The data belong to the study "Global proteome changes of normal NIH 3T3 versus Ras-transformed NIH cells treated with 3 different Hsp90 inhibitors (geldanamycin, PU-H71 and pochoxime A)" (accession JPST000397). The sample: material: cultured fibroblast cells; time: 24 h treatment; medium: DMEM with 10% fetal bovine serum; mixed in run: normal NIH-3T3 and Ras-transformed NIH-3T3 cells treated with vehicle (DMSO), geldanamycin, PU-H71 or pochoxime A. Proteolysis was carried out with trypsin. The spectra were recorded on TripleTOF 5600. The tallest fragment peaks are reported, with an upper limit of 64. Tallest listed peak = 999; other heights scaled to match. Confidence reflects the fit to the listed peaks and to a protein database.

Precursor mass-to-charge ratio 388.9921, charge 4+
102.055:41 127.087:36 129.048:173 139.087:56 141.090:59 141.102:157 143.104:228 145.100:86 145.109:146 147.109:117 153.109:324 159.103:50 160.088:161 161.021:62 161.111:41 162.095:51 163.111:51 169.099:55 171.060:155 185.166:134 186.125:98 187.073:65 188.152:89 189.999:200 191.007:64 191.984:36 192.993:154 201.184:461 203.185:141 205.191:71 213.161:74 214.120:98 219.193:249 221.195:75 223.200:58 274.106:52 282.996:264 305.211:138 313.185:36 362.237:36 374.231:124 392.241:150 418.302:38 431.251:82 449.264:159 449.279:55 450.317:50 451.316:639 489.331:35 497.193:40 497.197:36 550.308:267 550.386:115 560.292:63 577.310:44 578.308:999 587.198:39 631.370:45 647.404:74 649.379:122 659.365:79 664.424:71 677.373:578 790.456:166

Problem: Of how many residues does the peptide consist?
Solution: The peptide has 9 residues.

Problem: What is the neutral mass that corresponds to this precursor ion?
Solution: 1551.939 Da, found by subtracting 1.00728 from the m/z and multiplying the difference by 4.

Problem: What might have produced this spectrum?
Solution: (itraq8)-SGEVLVNVK(itraq8) 99%

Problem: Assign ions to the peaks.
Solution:
Imm-E: 102.055
tag ion: 305.211
int(VNV): 313.185
b1: 392.241
b2-H2O: 431.251
b2: 449.264
y1: 451.316
a3: 550.308
y2: 550.386
b3-H2O: 560.292
b3: 578.308
y3-NH3: 647.404
a4: 649.379
b4-H2O: 659.365
y3: 664.424
b4: 677.373
b5: 790.456

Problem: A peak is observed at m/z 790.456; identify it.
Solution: You are looking at b5 at m/z 790.456, which corresponds to the first 5 residues (SGEVL), charge 1+.

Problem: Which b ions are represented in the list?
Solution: b1, b2, b3, b4 and b5.